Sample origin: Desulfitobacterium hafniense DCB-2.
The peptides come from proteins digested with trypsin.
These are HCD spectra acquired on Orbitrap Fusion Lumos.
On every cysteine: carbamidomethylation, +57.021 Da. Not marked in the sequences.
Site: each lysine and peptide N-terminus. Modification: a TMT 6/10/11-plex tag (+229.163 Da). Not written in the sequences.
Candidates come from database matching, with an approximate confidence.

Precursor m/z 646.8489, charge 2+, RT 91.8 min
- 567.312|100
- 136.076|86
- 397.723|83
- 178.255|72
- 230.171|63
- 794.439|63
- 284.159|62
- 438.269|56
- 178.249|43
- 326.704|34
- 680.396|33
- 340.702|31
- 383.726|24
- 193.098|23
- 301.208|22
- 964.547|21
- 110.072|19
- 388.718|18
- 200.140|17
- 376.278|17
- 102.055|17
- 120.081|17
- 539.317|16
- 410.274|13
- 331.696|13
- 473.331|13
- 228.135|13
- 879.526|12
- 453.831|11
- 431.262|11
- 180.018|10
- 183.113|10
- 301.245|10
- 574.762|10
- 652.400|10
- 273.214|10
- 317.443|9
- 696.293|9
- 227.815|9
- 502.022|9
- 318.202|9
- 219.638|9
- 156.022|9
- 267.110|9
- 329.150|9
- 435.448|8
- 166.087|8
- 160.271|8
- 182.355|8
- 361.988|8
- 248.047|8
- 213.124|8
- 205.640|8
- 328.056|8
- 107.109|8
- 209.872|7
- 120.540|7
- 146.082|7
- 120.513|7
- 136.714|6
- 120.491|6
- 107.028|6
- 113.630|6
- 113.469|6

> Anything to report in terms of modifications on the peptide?
Modifications to report: none.

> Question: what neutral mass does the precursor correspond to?
Neutral mass: 1291.683 Da; formula: (m/z − 1.00728) × 2.

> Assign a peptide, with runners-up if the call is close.
AHEINIGYF
Match probability: 99%

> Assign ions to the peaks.
y1 +F = 166.087; y2 +Y = 329.150; b1 +A = 301.208; b2 +H = 438.269; b3 +E = 567.312; b4 +I = 680.396; b4^2+ = 340.702; b5 +N = 794.439; b5^2+ = 397.723; b7 +IG = 964.547; b4-H2O^2+ = 331.696; b5-H2O^2+ = 388.718; a1 = 273.214; a2 = 410.274; a3 = 539.317; a4 = 652.400; internal IN-CO = 200.140; internal IN = 228.135; internal HE = 267.110; imm(E) = 102.055; imm(H) = 110.072; imm(F) = 120.081; imm(Y) = 136.076; cleaved tag = 230.171

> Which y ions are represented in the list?
y1 and y2.

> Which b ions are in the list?
b1, b2, b3, b4, b5 and b7.

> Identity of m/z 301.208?
Ion b1 is the peak at m/z 301.208: the first residue (A), charge 1+.